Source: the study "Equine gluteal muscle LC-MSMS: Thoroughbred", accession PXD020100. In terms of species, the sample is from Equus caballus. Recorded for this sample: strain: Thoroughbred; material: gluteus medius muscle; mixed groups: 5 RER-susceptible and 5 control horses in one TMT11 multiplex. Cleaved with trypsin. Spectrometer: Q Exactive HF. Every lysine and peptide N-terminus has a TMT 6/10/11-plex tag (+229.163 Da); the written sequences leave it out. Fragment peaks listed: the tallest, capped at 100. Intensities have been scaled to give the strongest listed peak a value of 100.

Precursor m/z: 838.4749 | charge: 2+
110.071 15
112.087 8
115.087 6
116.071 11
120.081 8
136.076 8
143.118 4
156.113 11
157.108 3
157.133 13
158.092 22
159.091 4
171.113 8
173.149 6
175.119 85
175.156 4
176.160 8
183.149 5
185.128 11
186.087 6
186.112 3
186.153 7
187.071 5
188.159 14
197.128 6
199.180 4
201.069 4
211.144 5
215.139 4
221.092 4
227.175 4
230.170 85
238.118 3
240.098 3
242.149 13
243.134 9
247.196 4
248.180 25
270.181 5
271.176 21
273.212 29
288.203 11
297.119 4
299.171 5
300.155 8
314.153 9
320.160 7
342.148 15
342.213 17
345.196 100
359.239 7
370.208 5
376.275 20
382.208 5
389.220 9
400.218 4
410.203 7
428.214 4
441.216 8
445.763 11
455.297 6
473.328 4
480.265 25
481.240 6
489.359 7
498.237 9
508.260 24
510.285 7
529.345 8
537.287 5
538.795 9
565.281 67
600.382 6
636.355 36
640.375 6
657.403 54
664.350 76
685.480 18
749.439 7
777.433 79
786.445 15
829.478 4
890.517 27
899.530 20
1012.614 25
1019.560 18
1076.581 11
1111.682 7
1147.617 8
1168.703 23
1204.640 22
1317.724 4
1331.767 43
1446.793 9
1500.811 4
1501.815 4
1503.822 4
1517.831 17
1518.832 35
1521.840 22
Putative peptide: DYGVLLEGAGLALR
Probability correct: 0.99
Mass error: -9.3 ppm
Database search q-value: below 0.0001
Residues whose order the peaks leave open: none
Marked peaks: 112.09: immonium R-17, 136.08: immonium Y, 143.12: internal GL-28, 157.11: y1-18, 157.13: internal LA-28, 158.09: y1-17, 171.11: internal GL, 175.12: y1, 185.13: internal LA, 186.09: internal GAG, 187.07: internal EG, 199.18: internal LL-28, 215.14: internal LE-28, 221.09: internal YG, 227.18: internal LL, 230.17: tag ion, 242.15: internal AGL, 243.13: internal LE, 270.18: internal GVL, 271.18: y2-17, 288.20: y2, 299.17: internal GAGL, 300.16: internal LEG, 320.16: internal YGV, 342.21: y3-17, 345.20: b1, 359.24: y3, 455.30: y4-17, 480.27: a2, 508.26: b2, 529.35: y5, 537.29: a3, 565.28: b3, 600.38: y6, 636.36: a4, 640.38: y7-17, 657.40: y7, 664.35: b4, 749.44: a5, 777.43: b5, 786.45: y8, 829.48: prec-18^2, 890.52: b6, 899.53: y9, 1012.61: y10, 1019.56: b7, 1076.58: b8, 1111.68: y11, 1147.62: b9, 1168.70: y12, 1204.64: b10, 1317.72: b11, 1331.77: y13